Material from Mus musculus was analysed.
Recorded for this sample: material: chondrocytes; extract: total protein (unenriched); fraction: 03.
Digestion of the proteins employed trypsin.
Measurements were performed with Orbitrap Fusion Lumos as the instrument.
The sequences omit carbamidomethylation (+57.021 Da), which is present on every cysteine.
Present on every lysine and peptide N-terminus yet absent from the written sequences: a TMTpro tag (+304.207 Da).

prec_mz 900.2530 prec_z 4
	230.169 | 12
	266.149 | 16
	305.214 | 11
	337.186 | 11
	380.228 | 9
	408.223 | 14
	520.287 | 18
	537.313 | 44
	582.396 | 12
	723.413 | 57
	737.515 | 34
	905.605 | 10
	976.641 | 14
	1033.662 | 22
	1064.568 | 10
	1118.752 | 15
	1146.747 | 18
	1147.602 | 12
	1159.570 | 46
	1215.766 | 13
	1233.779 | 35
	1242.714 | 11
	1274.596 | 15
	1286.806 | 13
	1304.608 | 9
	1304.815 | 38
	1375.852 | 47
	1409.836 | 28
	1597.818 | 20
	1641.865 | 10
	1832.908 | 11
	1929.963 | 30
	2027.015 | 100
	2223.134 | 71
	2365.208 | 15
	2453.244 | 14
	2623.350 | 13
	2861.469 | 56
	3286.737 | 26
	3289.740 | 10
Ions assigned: -
Possible peptides: unidentified